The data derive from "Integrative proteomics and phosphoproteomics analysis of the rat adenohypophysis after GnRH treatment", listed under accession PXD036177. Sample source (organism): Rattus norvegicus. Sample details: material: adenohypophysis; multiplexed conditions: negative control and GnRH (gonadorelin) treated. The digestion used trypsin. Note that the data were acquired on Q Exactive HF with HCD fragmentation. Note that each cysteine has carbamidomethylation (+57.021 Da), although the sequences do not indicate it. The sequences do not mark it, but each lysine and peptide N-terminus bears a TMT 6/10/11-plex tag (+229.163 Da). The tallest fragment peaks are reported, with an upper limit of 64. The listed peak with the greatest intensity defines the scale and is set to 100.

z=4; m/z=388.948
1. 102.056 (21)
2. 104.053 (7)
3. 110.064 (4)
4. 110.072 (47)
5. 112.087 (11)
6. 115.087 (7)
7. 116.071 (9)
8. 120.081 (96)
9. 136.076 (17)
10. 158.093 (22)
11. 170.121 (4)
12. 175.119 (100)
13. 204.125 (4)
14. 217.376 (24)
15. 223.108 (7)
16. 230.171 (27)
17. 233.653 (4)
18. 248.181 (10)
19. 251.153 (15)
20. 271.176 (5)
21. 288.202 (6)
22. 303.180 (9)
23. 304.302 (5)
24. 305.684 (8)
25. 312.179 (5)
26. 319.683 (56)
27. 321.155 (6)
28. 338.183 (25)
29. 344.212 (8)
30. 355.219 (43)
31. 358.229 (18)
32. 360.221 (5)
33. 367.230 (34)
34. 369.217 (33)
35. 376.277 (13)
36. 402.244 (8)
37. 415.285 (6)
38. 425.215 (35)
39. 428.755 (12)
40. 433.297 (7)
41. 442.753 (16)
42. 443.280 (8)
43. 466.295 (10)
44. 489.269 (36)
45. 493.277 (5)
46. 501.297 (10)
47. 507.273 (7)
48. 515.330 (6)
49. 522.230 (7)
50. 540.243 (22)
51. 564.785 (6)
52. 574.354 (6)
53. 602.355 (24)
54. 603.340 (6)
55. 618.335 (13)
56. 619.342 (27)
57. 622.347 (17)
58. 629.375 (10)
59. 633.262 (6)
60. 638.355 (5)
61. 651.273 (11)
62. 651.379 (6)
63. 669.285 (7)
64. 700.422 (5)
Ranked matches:
#1 RDHVFEDSYR (99%)
Elemental formula: C65[13C]4H102N19[15N]O21
Matched intensity: 57%
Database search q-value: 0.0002
Neutral mass: 1551.763 Da
Residues whose order the peaks leave open: R1-D2
Ions assigned: y1 (175.119), y2 (338.183), y3 (425.215), y4 (540.243), y5 (669.285), b2 (501.297), b2++ (251.153), b3 (638.355), b3++ (319.683), b4++ (369.217), b5++ (442.753), b6++ (507.273), b7++ (564.785), y1-NH3 (158.093), y2-NH3 (321.155), y4-H2O (522.230), y5-H2O (651.273), E immonium (102.056), H immonium (110.072), R-NH3 immonium (112.087), F immonium (120.081), Y immonium (136.076), whole tag (230.171)
Probable co-eluting peptide: HVANIVQR (3+, m/z 389.24): y2 (303.180), y3 (402.244), b2 (466.295), y4 (515.330), y5 (629.375), b4 (651.379)